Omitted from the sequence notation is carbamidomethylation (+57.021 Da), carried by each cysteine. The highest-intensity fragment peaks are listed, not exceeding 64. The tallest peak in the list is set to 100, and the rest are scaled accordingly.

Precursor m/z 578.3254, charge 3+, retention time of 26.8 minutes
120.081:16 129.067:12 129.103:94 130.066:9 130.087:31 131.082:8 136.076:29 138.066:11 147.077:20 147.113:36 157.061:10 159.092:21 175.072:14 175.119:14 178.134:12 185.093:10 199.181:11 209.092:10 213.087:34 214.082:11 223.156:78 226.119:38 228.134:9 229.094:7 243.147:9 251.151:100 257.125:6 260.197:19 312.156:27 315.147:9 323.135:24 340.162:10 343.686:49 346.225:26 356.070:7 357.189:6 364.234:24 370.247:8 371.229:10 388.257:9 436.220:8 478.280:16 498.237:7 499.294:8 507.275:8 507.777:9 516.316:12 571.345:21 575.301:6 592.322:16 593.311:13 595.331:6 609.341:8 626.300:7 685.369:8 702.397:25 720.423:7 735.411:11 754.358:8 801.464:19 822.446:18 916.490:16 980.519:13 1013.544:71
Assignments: y1 +K 147.113, y2 +L 260.197, y3 +Q 388.257, y4 +Q 516.316, y5 +W 702.397, y6 +V 801.464, y7 +D 916.490, y8 +P 1013.544, y8++ 507.275, y11++ +NNK 685.369, b2 +HL 251.151, b3 +I 364.234, b4 +N 478.280, b5 +N 592.322, b6 +K 720.423, y1-H2O 129.103, y1-NH3 130.087, y3-H2O 370.247, y3-NH3 371.229, y4-NH3 499.294, b3-H2O 346.225, b9-NH3++ 507.777, a2 223.156, int. PD-CO 185.093, int. PD 213.087, int. IN 228.134, int. NN 229.094, int. NK 243.147, int. QQ 257.125, int. PDV 312.156, int. WQ 315.147, int. NNK 357.189, int. PDVW 498.237, int. PDVWQQ 754.358, imm W 159.092
Matches:
- HLINNKPDVWQQLK	99%
Modified residues: none | Error: +7.1 ppm | Matched intensity: 65% | Neutral mass: 1731.954 Da | Order not shown by the fragments: H1-L2

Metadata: Experimental condition: material: dried whole insect powder. Digestion enzyme: trypsin. Acquisition instrument: Q Exactive HF.